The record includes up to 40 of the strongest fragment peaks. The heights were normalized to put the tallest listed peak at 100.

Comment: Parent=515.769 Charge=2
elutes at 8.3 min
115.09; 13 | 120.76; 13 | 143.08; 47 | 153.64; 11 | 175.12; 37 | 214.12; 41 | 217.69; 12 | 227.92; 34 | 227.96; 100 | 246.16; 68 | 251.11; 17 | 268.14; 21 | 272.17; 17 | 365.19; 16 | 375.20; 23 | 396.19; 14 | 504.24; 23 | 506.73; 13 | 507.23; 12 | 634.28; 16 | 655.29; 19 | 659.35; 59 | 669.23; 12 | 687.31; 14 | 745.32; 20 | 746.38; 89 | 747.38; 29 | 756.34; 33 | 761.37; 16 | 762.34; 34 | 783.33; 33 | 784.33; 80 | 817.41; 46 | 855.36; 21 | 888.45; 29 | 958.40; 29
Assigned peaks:
y7	746.38
y6	659.35
b2	143.08
y8	817.41
b3	214.12
y1	175.12
y9	888.45
y2	272.17
a2	115.09
Assignment: AAAASGTTQPR (confidence 99%)
Modified residues: none
Molecular formula: C41H71N15O16
Calculated monoisotopic mass: 1029.5203 Da
Matched intensity: 34%
Backbone bonds with an ion: 6 of 10

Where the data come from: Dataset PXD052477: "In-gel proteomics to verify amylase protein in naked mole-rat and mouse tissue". The study's record names Mus musculus and Heterocephalus glaber. The sample: extract: in-gel tryptic digest. Digestion was done with trypsin. The instrument was Orbitrap Exploris 480, and the fragmentation method was HCD.